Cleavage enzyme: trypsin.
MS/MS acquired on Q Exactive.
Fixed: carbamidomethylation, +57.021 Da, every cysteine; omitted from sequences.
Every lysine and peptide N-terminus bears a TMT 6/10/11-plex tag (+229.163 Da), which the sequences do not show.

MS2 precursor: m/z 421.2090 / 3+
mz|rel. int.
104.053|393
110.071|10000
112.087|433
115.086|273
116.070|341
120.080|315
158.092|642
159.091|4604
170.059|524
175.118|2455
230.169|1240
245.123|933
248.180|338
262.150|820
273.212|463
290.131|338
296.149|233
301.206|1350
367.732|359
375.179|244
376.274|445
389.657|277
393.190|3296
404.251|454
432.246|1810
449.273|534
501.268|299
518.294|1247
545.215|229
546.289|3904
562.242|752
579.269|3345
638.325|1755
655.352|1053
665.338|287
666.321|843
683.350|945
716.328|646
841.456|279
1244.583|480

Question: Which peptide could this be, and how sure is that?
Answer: AMNHWMSR (confident, 99%)

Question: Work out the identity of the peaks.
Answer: 175.12 is y1+, 262.15 is y2+, 393.19 is y3+, 579.27 is y4+, 716.33 is y5+, 301.21 is b1+, 432.25 is b2+, 546.29 is b3+, 683.35 is b4+, 158.09 is y1-NH3+, 245.12 is y2-NH3+, 375.18 is y3-H2O+, 562.24 is y4-NH3+, 665.34 is b4-H2O+, 666.32 is b4-NH3+, 273.21 is a1+, 404.25 is a2+, 518.29 is a3+, 655.35 is a4+, 104.05 is imm M, 110.07 is imm H, 112.09 is imm R-NH3, 159.09 is imm W, 230.17 is tag ion

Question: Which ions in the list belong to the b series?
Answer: b1, b2, b3 and b4.

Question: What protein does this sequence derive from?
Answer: Nematocyst expressed protein 6 (K7Z9Q9), residues 86 to 93; number of other genes with the same peptide: 1.